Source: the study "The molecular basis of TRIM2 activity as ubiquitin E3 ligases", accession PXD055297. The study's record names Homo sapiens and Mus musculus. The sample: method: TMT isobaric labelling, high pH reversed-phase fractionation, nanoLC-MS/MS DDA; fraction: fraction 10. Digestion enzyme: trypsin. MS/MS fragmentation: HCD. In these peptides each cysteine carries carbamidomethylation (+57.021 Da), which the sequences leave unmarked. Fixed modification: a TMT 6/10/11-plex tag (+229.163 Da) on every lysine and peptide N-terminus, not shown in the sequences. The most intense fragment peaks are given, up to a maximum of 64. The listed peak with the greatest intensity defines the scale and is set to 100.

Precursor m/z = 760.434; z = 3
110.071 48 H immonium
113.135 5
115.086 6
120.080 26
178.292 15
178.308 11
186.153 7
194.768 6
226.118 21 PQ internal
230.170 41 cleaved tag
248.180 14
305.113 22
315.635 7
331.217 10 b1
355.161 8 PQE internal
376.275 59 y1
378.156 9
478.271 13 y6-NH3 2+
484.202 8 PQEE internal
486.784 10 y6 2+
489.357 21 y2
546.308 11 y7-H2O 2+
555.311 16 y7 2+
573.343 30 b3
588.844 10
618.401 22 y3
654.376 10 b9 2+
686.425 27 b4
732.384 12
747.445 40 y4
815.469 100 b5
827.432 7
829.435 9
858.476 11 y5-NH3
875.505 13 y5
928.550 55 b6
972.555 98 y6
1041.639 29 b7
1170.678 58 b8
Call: TLELEILEHPQEELK (99%)
Modifications: only the fixed ones
Matched intensity: 82%
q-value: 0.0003
From protein: Eukaryotic translation initiation factor 4 gamma 3 (Eif4g3, Q80XI3)
Position in protein: 381-395
Order not shown by the fragments: L2-E3